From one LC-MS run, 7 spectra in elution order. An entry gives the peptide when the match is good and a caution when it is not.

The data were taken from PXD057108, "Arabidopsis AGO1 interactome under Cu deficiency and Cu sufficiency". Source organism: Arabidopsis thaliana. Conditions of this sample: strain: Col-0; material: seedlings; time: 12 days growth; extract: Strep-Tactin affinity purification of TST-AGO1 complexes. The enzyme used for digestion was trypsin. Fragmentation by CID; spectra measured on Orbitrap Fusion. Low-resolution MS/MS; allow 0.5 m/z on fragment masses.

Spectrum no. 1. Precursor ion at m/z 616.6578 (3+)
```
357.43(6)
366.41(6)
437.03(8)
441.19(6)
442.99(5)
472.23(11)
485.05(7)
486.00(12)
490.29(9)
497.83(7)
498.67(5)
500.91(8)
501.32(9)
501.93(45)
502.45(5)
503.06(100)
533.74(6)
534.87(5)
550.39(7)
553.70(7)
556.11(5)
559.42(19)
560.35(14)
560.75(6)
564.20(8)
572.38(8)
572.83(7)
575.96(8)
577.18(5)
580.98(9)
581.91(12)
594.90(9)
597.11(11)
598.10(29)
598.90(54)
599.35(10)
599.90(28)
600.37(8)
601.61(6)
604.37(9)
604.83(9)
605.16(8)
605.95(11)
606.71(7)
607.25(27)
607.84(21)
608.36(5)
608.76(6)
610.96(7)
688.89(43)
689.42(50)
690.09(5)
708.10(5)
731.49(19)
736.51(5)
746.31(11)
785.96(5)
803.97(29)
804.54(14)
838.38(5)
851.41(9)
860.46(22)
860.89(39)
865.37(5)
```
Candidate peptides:
* KLDDPENASFLDSIRK, 0.99
Modified residues: none
Chemical formula: C80H130N22O28
Neutral mass: 1846.952 Da
Marked peaks:
```
357.43(6) (none)
366.41(6) (none)
437.03(8) (none)
441.19(6) (none)
442.99(5) (none)
472.23(11) (b4)
485.05(7) (none)
486.00(12) (b9++)
490.29(9) (none)
497.83(7) (none)
498.67(5) (none)
500.91(8) (none)
501.32(9) (none)
501.93(45) (none)
502.45(5) (none)
503.06(100) (y4)
533.74(6) (none)
534.87(5) (none)
550.39(7) (none)
553.70(7) (none)
556.11(5) (none)
559.42(19) (b10++)
560.35(14) (none)
560.75(6) (none)
564.20(8) (none)
572.38(8) (none)
572.83(7) (none)
575.96(8) (y10++)
577.18(5) (none)
580.98(9) (none)
581.91(12) (none)
594.90(9) (none)
597.11(11) (none)
598.10(29) (none)
598.90(54) (none)
599.35(10) (none)
599.90(28) (none)
600.37(8) (none)
601.61(6) (none)
604.37(9) (none)
604.83(9) (none)
605.16(8) (none)
605.95(11) (none)
606.71(7) (none)
607.25(27) (none)
607.84(21) (none)
608.36(5) (none)
608.76(6) (none)
610.96(7) (none)
688.89(43) (y12++)
689.42(50) (none)
690.09(5) (none)
708.10(5) (none)
731.49(19) (y6)
736.51(5) (none)
746.31(11) (y13++)
785.96(5) (none)
803.97(29) (y14++)
804.54(14) (none)
838.38(5) (none)
851.41(9) (b15++ or y15-H2O++)
860.46(22) (none)
860.89(39) (y15++)
865.37(5) (none)
```

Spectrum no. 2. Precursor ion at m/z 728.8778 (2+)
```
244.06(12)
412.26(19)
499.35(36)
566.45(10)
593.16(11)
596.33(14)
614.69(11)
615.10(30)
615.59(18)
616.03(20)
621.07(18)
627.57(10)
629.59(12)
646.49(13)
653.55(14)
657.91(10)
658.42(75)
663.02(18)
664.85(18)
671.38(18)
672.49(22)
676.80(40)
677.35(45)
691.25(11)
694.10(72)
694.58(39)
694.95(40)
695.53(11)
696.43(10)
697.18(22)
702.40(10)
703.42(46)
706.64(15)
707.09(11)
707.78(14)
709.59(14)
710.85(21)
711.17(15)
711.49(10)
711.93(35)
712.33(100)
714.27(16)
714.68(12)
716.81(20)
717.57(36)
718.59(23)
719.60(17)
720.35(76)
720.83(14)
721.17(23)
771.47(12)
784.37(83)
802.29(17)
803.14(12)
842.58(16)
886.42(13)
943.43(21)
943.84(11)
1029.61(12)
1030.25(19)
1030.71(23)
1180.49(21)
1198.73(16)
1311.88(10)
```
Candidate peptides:
* TDLVGEFVGHTGPK, 0.90
Modified residues: none
Chemical formula: C65H101N17O21
Neutral mass: 1455.741 Da
Marked peaks:
```
244.06(12) (y2)
412.26(19) (none)
499.35(36) (none)
566.45(10) (none)
593.16(11) (none)
596.33(14) (y6)
614.69(11) (none)
615.10(30) (b6)
615.59(18) (none)
616.03(20) (none)
621.07(18) (y12++)
627.57(10) (none)
629.59(12) (none)
646.49(13) (none)
653.55(14) (none)
657.91(10) (none)
658.42(75) (none)
663.02(18) (none)
664.85(18) (none)
671.38(18) (none)
672.49(22) (none)
676.80(40) (none)
677.35(45) (none)
691.25(11) (none)
694.10(72) (none)
694.58(39) (none)
694.95(40) (none)
695.53(11) (none)
696.43(10) (none)
697.18(22) (none)
702.40(10) (none)
703.42(46) (none)
706.64(15) (none)
707.09(11) (none)
707.78(14) (none)
709.59(14) (none)
710.85(21) (none)
711.17(15) (none)
711.49(10) (none)
711.93(35) (none)
712.33(100) (none)
714.27(16) (none)
714.68(12) (none)
716.81(20) (none)
717.57(36) (none)
718.59(23) (none)
719.60(17) (none)
720.35(76) (precursor-H2O++)
720.83(14) (none)
721.17(23) (none)
771.47(12) (none)
784.37(83) (none)
802.29(17) (none)
803.14(12) (none)
842.58(16) (y8)
886.42(13) (none)
943.43(21) (none)
943.84(11) (none)
1029.61(12) (none)
1030.25(19) (none)
1030.71(23) (none)
1180.49(21) (none)
1198.73(16) (none)
1311.88(10) (none)
```

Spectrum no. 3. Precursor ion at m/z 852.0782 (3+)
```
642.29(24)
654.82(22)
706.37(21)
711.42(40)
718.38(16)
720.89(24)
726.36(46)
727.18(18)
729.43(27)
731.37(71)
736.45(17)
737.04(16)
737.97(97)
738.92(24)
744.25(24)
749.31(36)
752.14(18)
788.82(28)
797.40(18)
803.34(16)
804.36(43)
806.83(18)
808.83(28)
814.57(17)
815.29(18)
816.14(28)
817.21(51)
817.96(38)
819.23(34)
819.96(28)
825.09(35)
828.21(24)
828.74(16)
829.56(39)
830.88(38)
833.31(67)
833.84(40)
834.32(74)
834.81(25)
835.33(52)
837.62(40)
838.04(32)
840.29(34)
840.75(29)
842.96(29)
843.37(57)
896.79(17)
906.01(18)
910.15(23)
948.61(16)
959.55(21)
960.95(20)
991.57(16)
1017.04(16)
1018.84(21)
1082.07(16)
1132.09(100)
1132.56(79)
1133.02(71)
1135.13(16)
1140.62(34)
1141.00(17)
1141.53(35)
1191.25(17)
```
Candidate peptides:
* YQTEDVTATKGNEFEDYFLKR, 0.90
Modified residues: none
Chemical formula: C114H168N28O39
Neutral mass: 2553.213 Da
Marked peaks:
```
642.29(24) (none)
654.82(22) (b12++)
706.37(21) (none)
711.42(40) (none)
718.38(16) (b6-H2O)
720.89(24) (none)
726.36(46) (y5)
727.18(18) (y5 isotope)
729.43(27) (none)
731.37(71) (none)
736.45(17) (b6)
737.04(16) (none)
737.97(97) (none)
738.92(24) (none)
744.25(24) (none)
749.31(36) (none)
752.14(18) (none)
788.82(28) (none)
797.40(18) (none)
803.34(16) (none)
804.36(43) (none)
806.83(18) (none)
808.83(28) (none)
814.57(17) (none)
815.29(18) (none)
816.14(28) (none)
817.21(51) (none)
817.96(38) (none)
819.23(34) (none)
819.96(28) (none)
825.09(35) (none)
828.21(24) (none)
828.74(16) (none)
829.56(39) (none)
830.88(38) (none)
833.31(67) (none)
833.84(40) (none)
834.32(74) (none)
834.81(25) (none)
835.33(52) (none)
837.62(40) (none)
838.04(32) (none)
840.29(34) (none)
840.75(29) (none)
842.96(29) (none)
843.37(57) (none)
896.79(17) (none)
906.01(18) (none)
910.15(23) (y15++)
948.61(16) (none)
959.55(21) (y16++)
960.95(20) (none)
991.57(16) (none)
1017.04(16) (y17++)
1018.84(21) (none)
1082.07(16) (none)
1132.09(100) (y19++)
1132.56(79) (none)
1133.02(71) (none)
1135.13(16) (none)
1140.62(34) (none)
1141.00(17) (none)
1141.53(35) (none)
1191.25(17) (none)
```

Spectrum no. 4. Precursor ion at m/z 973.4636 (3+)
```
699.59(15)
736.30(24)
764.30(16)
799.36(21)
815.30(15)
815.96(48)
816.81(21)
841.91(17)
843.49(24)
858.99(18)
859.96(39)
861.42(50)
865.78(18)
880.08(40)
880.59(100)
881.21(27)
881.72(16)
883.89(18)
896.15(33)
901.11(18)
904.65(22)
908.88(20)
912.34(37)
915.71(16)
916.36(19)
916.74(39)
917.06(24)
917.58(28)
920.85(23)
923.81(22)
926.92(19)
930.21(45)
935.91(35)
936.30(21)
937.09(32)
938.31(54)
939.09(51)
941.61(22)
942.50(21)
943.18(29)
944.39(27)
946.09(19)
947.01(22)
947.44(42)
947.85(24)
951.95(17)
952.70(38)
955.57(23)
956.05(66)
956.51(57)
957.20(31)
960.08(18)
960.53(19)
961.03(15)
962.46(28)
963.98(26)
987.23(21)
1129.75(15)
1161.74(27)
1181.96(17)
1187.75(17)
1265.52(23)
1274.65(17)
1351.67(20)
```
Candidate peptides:
* DSSTNTLNDLVKPMESPEVAENGVSER, 0.60
Neutral mass: 2917.369 Da
Marked peaks:
```
699.59(15) (none)
736.30(24) (none)
764.30(16) (none)
799.36(21) (none)
815.30(15) (none)
815.96(48) (y15++)
816.81(21) (none)
841.91(17) (none)
843.49(24) (none)
858.99(18) (none)
859.96(39) (none)
861.42(50) (y8)
865.78(18) (none)
880.08(40) (y16++)
880.59(100) (none)
881.21(27) (none)
881.72(16) (none)
883.89(18) (none)
896.15(33) (none)
901.11(18) (none)
904.65(22) (none)
908.88(20) (none)
912.34(37) (none)
915.71(16) (b17++)
916.36(19) (none)
916.74(39) (none)
917.06(24) (none)
917.58(28) (none)
920.85(23) (none)
923.81(22) (none)
926.92(19) (none)
930.21(45) (none)
935.91(35) (none)
936.30(21) (none)
937.09(32) (none)
938.31(54) (none)
939.09(51) (none)
941.61(22) (none)
942.50(21) (none)
943.18(29) (none)
944.39(27) (none)
946.09(19) (none)
947.01(22) (none)
947.44(42) (none)
947.85(24) (none)
951.95(17) (none)
952.70(38) (none)
955.57(23) (none)
956.05(66) (none)
956.51(57) (none)
957.20(31) (none)
960.08(18) (none)
960.53(19) (y9)
961.03(15) (none)
962.46(28) (none)
963.98(26) (none)
987.23(21) (none)
1129.75(15) (b21++)
1161.74(27) (none)
1181.96(17) (none)
1187.75(17) (none)
1265.52(23) (none)
1274.65(17) (none)
1351.67(20) (none)
```

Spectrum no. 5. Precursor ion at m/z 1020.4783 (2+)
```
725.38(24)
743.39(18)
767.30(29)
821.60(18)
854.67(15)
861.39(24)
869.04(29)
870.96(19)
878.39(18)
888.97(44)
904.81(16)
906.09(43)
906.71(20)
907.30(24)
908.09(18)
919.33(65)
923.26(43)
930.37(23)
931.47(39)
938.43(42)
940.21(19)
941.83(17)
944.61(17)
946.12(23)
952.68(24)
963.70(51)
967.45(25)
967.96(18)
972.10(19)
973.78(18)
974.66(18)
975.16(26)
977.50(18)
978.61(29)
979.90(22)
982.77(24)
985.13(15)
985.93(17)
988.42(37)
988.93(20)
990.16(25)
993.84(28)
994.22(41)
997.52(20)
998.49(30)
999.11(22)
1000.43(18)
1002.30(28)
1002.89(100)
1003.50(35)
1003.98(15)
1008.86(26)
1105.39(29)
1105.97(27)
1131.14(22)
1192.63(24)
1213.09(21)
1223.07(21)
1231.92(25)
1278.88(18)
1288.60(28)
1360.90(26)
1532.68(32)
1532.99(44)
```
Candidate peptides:
* TTFSAPAGDSPLAVDMGSMGK, 0.90
Modified residues: none
Chemical formula: C86H138N22O31S2
Neutral mass: 2038.942 Da
Marked peaks:
```
725.38(24) (y7)
743.39(18) (none)
767.30(29) (y16++)
821.60(18) (none)
854.67(15) (none)
861.39(24) (none)
869.04(29) (none)
870.96(19) (none)
878.39(18) (none)
888.97(44) (none)
904.81(16) (none)
906.09(43) (none)
906.71(20) (none)
907.30(24) (none)
908.09(18) (none)
919.33(65) (none)
923.26(43) (none)
930.37(23) (none)
931.47(39) (none)
938.43(42) (none)
940.21(19) (none)
941.83(17) (none)
944.61(17) (none)
946.12(23) (none)
952.68(24) (none)
963.70(51) (none)
967.45(25) (none)
967.96(18) (none)
972.10(19) (none)
973.78(18) (none)
974.66(18) (none)
975.16(26) (none)
977.50(18) (none)
978.61(29) (none)
979.90(22) (none)
982.77(24) (none)
985.13(15) (none)
985.93(17) (none)
988.42(37) (none)
988.93(20) (none)
990.16(25) (none)
993.84(28) (none)
994.22(41) (none)
997.52(20) (none)
998.49(30) (none)
999.11(22) (none)
1000.43(18) (none)
1002.30(28) (none)
1002.89(100) (none)
1003.50(35) (none)
1003.98(15) (none)
1008.86(26) (y10)
1105.39(29) (none)
1105.97(27) (y11)
1131.14(22) (none)
1192.63(24) (y12)
1213.09(21) (none)
1223.07(21) (none)
1231.92(25) (none)
1278.88(18) (none)
1288.60(28) (none)
1360.90(26) (none)
1532.68(32) (none)
1532.99(44) (y16)
```

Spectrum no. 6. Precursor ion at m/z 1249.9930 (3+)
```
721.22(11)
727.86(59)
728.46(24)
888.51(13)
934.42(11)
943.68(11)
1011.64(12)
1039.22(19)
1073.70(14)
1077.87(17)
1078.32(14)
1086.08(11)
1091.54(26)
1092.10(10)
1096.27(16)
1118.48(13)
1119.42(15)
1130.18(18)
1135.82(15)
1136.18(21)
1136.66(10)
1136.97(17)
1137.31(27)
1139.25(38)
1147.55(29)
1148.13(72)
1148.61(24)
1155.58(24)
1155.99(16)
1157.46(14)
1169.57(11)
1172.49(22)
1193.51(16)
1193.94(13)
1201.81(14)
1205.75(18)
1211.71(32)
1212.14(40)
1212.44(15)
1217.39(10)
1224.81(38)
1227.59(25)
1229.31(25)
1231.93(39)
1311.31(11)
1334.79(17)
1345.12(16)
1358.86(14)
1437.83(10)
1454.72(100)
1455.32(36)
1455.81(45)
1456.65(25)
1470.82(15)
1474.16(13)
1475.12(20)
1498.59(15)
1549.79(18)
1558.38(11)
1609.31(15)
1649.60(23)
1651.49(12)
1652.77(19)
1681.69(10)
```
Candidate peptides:
* KMQIGSGVPYSPLSPLDIPTVIPPSDTPQSEVLER, 0.60
Neutral mass: 3746.957 Da
Marked peaks:
```
721.22(11) (none)
727.86(59) (y13++)
728.46(24) (none)
888.51(13) (none)
934.42(11) (none)
943.68(11) (none)
1011.64(12) (none)
1039.22(19) (none)
1073.70(14) (none)
1077.87(17) (none)
1078.32(14) (none)
1086.08(11) (none)
1091.54(26) (none)
1092.10(10) (none)
1096.27(16) (none)
1118.48(13) (none)
1119.42(15) (none)
1130.18(18) (none)
1135.82(15) (none)
1136.18(21) (none)
1136.66(10) (none)
1136.97(17) (none)
1137.31(27) (none)
1139.25(38) (none)
1147.55(29) (b22++)
1148.13(72) (none)
1148.61(24) (none)
1155.58(24) (y10-H2O)
1155.99(16) (none)
1157.46(14) (none)
1169.57(11) (none)
1172.49(22) (none)
1193.51(16) (none)
1193.94(13) (none)
1201.81(14) (none)
1205.75(18) (none)
1211.71(32) (none)
1212.14(40) (none)
1212.44(15) (none)
1217.39(10) (none)
1224.81(38) (none)
1227.59(25) (b12-H2O)
1229.31(25) (none)
1231.93(39) (none)
1311.31(11) (none)
1334.79(17) (none)
1345.12(16) (none)
1358.86(14) (b13)
1437.83(10) (none)
1454.72(100) (y13)
1455.32(36) (none)
1455.81(45) (none)
1456.65(25) (none)
1470.82(15) (none)
1474.16(13) (y27++)
1475.12(20) (none)
1498.59(15) (none)
1549.79(18) (y14-H2O)
1558.38(11) (none)
1609.31(15) (none)
1649.60(23) (none)
1651.49(12) (none)
1652.77(19) (none)
1681.69(10) (none)
```

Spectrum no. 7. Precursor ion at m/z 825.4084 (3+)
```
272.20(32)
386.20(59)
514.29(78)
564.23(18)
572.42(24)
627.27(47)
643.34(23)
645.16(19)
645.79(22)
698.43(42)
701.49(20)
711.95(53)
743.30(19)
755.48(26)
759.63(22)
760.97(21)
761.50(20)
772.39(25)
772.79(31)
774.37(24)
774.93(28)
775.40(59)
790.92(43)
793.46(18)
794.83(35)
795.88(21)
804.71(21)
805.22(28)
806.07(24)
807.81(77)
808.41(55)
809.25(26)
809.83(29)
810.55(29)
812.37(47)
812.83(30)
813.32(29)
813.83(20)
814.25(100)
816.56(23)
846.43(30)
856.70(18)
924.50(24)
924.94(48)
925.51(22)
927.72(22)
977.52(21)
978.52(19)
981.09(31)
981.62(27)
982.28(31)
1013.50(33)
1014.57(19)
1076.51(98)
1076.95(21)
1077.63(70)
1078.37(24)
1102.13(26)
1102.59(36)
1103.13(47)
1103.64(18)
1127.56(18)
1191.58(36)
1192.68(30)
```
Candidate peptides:
* (ac)-AAMSDKEAMVDPFLVEALQNPR, 0.99
Modified residues: acetylation on the N-terminus
Chemical formula: C107H172N28O35S2
Neutral mass: 2473.203 Da
Marked peaks:
```
272.20(32) (y2)
386.20(59) (y3)
514.29(78) (y4)
564.23(18) (none)
572.42(24) (none)
627.27(47) (y5)
643.34(23) (none)
645.16(19) (none)
645.79(22) (none)
698.43(42) (y6)
701.49(20) (none)
711.95(53) (none)
743.30(19) (none)
755.48(26) (none)
759.63(22) (none)
760.97(21) (none)
761.50(20) (none)
772.39(25) (none)
772.79(31) (none)
774.37(24) (none)
774.93(28) (b14++)
775.40(59) (b7)
790.92(43) (none)
793.46(18) (none)
794.83(35) (none)
795.88(21) (none)
804.71(21) (none)
805.22(28) (none)
806.07(24) (none)
807.81(77) (none)
808.41(55) (none)
809.25(26) (none)
809.83(29) (none)
810.55(29) (none)
812.37(47) (none)
812.83(30) (none)
813.32(29) (none)
813.83(20) (none)
814.25(100) (none)
816.56(23) (none)
846.43(30) (b8)
856.70(18) (none)
924.50(24) (b17++)
924.94(48) (none)
925.51(22) (none)
927.72(22) (none)
977.52(21) (b9)
978.52(19) (none)
981.09(31) (b18++)
981.62(27) (none)
982.28(31) (none)
1013.50(33) (none)
1014.57(19) (none)
1076.51(98) (b10)
1076.95(21) (none)
1077.63(70) (none)
1078.37(24) (none)
1102.13(26) (b20++)
1102.59(36) (none)
1103.13(47) (none)
1103.64(18) (none)
1127.56(18) (none)
1191.58(36) (b11)
1192.68(30) (b11 isotope)
```